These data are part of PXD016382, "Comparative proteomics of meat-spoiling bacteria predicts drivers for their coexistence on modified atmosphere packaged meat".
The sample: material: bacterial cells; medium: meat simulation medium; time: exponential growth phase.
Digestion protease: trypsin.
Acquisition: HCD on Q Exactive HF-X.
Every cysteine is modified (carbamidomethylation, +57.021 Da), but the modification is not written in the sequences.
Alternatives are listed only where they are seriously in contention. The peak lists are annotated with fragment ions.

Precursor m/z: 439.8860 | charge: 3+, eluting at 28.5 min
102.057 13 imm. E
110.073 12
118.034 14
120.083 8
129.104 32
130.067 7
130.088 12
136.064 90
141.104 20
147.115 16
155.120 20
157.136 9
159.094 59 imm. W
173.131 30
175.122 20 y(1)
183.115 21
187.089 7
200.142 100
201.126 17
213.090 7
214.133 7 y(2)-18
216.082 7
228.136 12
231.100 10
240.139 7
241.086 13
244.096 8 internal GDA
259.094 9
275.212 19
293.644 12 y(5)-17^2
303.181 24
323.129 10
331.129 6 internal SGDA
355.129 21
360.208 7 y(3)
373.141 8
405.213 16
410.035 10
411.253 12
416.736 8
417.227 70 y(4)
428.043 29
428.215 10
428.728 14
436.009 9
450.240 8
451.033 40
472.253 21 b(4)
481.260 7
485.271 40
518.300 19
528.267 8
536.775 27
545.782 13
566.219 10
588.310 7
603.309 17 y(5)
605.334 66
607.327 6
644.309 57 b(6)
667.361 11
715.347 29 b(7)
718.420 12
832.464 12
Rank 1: REVSGDAWGQGR 0.90
Chemical formula: C54H84N20O19
Monoisotopic mass: 1316.6222 Da
Precursor mass error: +10.6 ppm
Explained intensity: 25%
Cleavages seen: 6 of 11
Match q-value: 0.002
From protein: Quinol oxidase subunit 1 (qoxB, A0A2X0QZM3)
Measured neutral mass: 1316.636 Da
Looks chimeric with: NIEENISNEKK, 3+, precursor 439.90. Ions: 147.115 [y(1)], 228.136 [b(2)], 275.212 [y(2)], 518.300 [y(4)], 605.334 [y(5)], 718.420 [y(6)], 832.464 [y(7)]